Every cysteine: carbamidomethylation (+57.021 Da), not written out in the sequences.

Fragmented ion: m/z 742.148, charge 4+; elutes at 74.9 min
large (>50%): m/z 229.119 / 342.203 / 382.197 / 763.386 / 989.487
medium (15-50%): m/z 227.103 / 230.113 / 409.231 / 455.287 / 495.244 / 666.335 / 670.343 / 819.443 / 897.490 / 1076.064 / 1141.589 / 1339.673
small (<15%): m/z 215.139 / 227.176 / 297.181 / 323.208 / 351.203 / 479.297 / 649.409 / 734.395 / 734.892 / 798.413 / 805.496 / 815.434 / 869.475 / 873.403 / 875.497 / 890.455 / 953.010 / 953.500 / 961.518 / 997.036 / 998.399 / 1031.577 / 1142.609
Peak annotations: 409.231 [y3+ +PHR] | 666.335 [y6+ +GAE] | 763.386 [y7+ +P] | 382.197 [y7++] | 989.487 [y9+ +PE] | 495.244 [y9++] | 1339.673 [y13+] | 670.343 [y13++] | 734.395 [y14++ +K] | 819.443 [y16++ +GL] | 897.490 [y18++ +GV] | 961.518 [y19++ +Q] | 997.036 [y20++ +A] | 1076.064 [y22++ +GT] | 1141.589 [y23++ +M] | 229.119 [b2+ +DI] | 342.203 [b3+ +L] | 455.287 [b4+ +I] | 815.434 [b7+ +TQM] | 953.010 [y19-NH3++] | 798.413 [b7-NH3+] | 215.139 [internal IT] | 227.103 [internal PE] | 227.176 [internal IL] | 230.113 [internal TQ] | 351.203 [internal PGPV] | 734.892 [y14++ isotope]
Putative peptide: DILITQMGTAQGVGLKPGPVPEPGAEPHR [99%]
Elemental formula: C130H213N37O40S | Calculated mass: 2964.5491 Da | Intensity explained: 87% | Species: Mus musculus | Order not fixed by the main ion series: D1-I2, T5-Q6, G8-T9, G12-V13, G14-L15, P17-V20, P21-E22, G24-E26, P27-R29

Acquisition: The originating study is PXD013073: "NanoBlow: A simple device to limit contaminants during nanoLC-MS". The sample derives from Mus musculus. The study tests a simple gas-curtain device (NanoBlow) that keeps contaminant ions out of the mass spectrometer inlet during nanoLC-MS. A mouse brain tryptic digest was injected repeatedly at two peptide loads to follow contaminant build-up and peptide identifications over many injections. Conditions of this sample: material: brain tryptic digest; dose: 100 ng peptide injected. Enzyme: trypsin. Acquisition: HCD on Q Exactive.